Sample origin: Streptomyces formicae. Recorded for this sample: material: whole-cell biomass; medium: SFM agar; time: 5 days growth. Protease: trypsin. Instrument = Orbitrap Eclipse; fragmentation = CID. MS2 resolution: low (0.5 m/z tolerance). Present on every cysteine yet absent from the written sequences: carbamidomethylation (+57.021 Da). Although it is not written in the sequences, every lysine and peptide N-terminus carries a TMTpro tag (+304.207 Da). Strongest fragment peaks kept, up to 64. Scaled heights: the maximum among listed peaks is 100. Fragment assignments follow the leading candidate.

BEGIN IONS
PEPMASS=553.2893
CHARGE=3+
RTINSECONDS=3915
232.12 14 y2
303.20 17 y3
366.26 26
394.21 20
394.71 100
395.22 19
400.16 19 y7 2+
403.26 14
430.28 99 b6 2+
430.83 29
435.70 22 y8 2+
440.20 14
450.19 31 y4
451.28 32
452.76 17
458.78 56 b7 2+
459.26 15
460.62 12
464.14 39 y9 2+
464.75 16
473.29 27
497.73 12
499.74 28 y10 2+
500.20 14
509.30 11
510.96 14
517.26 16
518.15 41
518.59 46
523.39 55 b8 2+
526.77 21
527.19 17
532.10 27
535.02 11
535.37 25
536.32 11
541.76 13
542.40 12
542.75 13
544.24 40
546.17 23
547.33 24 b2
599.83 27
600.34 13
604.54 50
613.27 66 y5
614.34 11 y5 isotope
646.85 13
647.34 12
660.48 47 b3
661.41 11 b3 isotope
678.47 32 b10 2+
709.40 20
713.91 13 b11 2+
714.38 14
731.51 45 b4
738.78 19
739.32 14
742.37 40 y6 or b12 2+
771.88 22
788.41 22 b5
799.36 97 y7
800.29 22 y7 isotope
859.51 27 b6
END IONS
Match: ELLAGAGEYM(+15.99)AGR, 99%
PTMs: oxidation on M10
Elemental formula: C65[13C]7H117N17[15N]2O23S
Mass error: -0.3 ppm
Species: Streptomyces formicae
Precursor neutral mass: 1656.846 Da
Stretches of unproven order: E1-L2, G12-R13